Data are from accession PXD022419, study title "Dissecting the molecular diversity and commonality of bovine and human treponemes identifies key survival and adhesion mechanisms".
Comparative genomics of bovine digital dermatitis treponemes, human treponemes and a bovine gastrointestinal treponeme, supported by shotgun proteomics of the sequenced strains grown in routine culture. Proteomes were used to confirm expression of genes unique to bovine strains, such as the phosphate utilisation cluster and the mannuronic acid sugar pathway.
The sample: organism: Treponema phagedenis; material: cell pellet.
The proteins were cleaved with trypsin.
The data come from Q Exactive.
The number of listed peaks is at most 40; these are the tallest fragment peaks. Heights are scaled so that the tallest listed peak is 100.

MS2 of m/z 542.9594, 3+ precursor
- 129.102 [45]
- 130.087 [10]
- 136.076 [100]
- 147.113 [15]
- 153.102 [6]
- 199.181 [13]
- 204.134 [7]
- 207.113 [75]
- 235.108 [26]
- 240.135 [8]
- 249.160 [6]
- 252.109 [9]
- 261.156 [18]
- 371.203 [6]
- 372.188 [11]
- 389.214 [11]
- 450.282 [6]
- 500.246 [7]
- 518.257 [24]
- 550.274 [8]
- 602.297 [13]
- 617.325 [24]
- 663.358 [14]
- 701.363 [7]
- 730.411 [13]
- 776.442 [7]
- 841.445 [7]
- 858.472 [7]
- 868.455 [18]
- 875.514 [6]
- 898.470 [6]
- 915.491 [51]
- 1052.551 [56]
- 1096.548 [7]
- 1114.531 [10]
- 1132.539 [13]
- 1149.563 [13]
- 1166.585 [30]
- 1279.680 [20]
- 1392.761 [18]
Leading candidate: AYIINHGQIVEQGGK 99%
Chemical formula: C72H115N21O22; Calculated monoisotopic mass: 1625.8526 Da; Precursor mass error: +2.3 ppm; Explained intensity: 81%; Bond coverage: 13 of 14; From protein: Putative lipopolysaccharide transport protein B: ATP-binding component of ABC superfamily (lptB, A0A0B7GXN9); Neutral mass: 1625.856 Da
Ion assignments: [(129.102, "y1-18"), (130.087, "y1-17"), (136.076, "immonium Y"), (147.113, "y1"), (204.134, "y2"), (207.113, "a2"), (235.108, "b2"), (252.109, "int(NH)"), (261.156, "y3"), (371.203, "y4-18"), (372.188, "y4-17"), (389.214, "y4"), (500.246, "y5-18"), (518.257, "y5"), (617.325, "y6"), (730.411, "y7"), (841.445, "y8-17"), (858.472, "y8"), (898.470, "y9-17"), (915.491, "y9"), (1052.551, "y10"), (1149.563, "y11-17"), (1166.585, "y11"), (1279.680, "y12"), (1392.761, "y13")]
Likely co-fragmented peptide: KGMDAVVIEKPMPDHTTAVK (4+, m/z 542.54): b6 602.297, b7 701.363, y8 868.455, y10 1096.548